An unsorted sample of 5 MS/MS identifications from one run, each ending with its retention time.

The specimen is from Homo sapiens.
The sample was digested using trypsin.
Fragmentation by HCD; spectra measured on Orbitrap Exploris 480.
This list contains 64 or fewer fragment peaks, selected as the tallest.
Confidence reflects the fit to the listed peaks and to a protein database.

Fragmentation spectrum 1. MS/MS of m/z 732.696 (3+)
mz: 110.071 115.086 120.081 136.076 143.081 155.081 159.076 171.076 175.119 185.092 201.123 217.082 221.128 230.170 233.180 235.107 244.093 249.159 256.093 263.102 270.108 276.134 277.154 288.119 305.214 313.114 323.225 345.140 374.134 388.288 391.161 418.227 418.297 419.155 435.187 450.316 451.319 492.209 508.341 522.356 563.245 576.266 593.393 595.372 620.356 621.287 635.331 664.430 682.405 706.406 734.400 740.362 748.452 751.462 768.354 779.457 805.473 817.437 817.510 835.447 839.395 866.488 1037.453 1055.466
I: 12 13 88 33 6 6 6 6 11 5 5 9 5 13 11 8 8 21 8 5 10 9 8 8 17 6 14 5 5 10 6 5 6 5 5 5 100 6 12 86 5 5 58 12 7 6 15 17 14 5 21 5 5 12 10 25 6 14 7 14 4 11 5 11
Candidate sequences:
- LYGSEAFATDFQDSAAAK[TMTpro] (firm, 99%)
Identified fragments:
mz,ion
115.086,int(AA-CO)
120.081,Imm-F
136.076,Imm-Y
143.081,int(AA)
159.076,int(SA)
217.082,int(SE)
235.107,int(DF-CO)
244.093,int(QD)
249.159,a(2)
263.102,int(DF)
270.108,int(SEA-H2O)
276.134,int(FQ)
277.154,b(2)
288.119,int(SEA)
305.214,cleaved tag
345.140,int(GSEA)
391.161,int(DFQ)
435.187,int(SEAF)
451.319,y(1)
492.209,int(TDFQ)
522.356,y(2)
593.393,y(3)
621.287,b(6)
664.430,y(4)
740.362,a(7)
751.462,y(5)
768.354,b(7)
839.395,b(8)
866.488,y(6)
1037.453,b(10)-H2O
1055.466,b(10)
Eluted at 81.7 min

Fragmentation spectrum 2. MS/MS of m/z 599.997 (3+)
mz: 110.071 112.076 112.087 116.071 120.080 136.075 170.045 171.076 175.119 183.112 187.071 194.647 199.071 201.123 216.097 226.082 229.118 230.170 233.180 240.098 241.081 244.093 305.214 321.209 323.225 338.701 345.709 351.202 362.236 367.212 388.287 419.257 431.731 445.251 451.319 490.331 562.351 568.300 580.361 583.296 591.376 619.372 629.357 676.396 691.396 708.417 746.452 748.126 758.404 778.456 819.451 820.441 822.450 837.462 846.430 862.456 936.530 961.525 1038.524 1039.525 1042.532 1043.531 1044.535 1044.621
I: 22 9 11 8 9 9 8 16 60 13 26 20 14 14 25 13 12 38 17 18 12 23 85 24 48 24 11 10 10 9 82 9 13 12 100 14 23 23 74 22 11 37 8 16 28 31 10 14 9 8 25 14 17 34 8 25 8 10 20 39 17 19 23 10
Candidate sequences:
- NEK[TMTpro]GEVEQEK[TMTpro] (firm, 99%)
Identified fragments:
mz,ion
216.097,a(2)
226.082,b(2)-H2O
244.093,b(2)
305.214,cleaved tag
338.701,b(3)^2+
345.709,y(3)-H2O^2+
367.212,b(4)^2+
431.731,b(5)^2+
451.319,y(1)
562.351,y(2)-H2O
580.361,y(2)
619.372,int(EK[TMTpro]G)
676.396,b(3)
691.396,y(3)-NH3
708.417,y(3)
819.451,y(4)-H2O
820.441,y(4)-NH3
837.462,y(4)
862.456,b(5)
936.530,y(5)
961.525,b(6)
Eluted at 33.3 min

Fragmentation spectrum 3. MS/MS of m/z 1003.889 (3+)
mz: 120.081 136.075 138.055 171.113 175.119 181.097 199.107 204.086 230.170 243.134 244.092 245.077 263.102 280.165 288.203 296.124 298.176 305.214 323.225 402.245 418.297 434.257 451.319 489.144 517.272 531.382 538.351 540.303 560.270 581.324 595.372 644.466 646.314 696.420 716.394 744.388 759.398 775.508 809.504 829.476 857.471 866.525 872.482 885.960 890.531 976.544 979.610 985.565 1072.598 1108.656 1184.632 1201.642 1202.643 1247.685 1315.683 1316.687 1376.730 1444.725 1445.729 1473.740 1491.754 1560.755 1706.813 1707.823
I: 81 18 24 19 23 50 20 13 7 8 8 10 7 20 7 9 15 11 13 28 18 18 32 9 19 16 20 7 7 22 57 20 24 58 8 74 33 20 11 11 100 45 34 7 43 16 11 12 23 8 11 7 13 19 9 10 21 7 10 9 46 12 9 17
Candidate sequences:
- [TMTpro]-ILLMDLN[Deamidated]EEDPTVLELGITGSK[TMTpro] (good, 95%)
Identified fragments:
mz,ion
280.165,int(PTV-H2O)
298.176,int(PTV)
305.214,cleaved tag
418.297,b(1)
451.319,y(1)
489.144,int(N[Deamidated]EED)
531.382,b(2)
538.351,y(2)
540.303,int(PTVLE)
595.372,y(3)
644.466,b(3)
696.420,y(4)
775.508,b(4)
809.504,y(5)
866.525,y(6)
890.531,b(5)
979.610,y(7)
1108.656,y(8)
1247.685,b(8)
1376.730,b(9)
1473.740,b(10)-H2O
1491.754,b(10)
Eluted at 106.0 min

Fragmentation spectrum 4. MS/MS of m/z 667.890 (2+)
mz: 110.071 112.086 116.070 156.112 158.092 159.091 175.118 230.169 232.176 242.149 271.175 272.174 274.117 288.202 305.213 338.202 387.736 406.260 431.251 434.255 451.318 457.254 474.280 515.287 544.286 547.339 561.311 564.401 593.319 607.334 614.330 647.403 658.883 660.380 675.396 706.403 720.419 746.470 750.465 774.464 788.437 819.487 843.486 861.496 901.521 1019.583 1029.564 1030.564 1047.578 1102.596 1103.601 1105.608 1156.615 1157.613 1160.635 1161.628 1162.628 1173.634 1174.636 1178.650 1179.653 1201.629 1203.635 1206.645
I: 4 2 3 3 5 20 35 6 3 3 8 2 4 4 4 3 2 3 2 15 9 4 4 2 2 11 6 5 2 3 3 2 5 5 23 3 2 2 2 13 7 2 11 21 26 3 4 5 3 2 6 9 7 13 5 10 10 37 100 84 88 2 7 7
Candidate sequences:
- [TMTpro]-Q[Deamidated]IQVSWLR (firm, 99%)
Identified fragments:
mz,ion
112.086,Imm-R-NH3
158.092,y(1)-NH3
159.091,Imm-W
175.118,y(1)
271.175,y(2)-NH3
288.202,y(2)
305.213,cleaved tag
406.260,a(1)
434.255,b(1)
457.254,y(3)-NH3
474.280,y(3)
544.286,y(4)-NH3
547.339,b(2)
561.311,y(4)
647.403,a(3)
658.883,prec-H2O^2+
660.380,y(5)
675.396,b(3)
746.470,a(4)
774.464,b(4)
788.437,y(6)
843.486,b(5)-H2O
861.496,b(5)
901.521,y(7)
1019.583,a(6)
1029.564,b(6)-H2O
1030.564,b(6)-H2O M+1
1047.578,b(6)
Eluted at 84.2 min

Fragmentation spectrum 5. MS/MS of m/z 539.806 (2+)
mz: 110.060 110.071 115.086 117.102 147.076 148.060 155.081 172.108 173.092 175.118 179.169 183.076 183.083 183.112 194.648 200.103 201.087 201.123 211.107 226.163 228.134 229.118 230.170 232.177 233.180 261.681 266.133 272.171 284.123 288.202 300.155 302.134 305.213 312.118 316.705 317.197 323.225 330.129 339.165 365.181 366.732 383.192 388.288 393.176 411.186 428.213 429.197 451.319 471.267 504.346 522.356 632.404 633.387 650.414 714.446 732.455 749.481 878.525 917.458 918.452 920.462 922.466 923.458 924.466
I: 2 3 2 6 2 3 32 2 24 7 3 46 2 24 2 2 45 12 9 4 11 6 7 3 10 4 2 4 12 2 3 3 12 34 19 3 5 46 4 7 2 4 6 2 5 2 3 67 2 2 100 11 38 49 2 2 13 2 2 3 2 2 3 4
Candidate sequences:
- EAEVQAK[TMTpro] (firm, 99%)
Identified fragments:
mz,ion
172.108,int(QA-CO)
173.092,a(2)
183.076,b(2)-H2O
200.103,int(QA)
201.087,b(2)
201.123,int(EV-CO)
211.107,int(EV-H2O)
228.134,int(VQ)
229.118,int(EV)
300.155,int(AEV)
302.134,a(3)
305.213,cleaved tag
312.118,b(3)-H2O
330.129,b(3)
366.732,y(4)-NH3^2+
411.186,b(4)-H2O
428.213,int(AEVQ)
429.197,b(4)
451.319,y(1)
504.346,y(2)-H2O
522.356,y(2)
632.404,y(3)-H2O
633.387,y(3)-NH3
650.414,y(3)
732.455,y(4)-NH3
749.481,y(4)
878.525,y(5)
Eluted at 26.9 min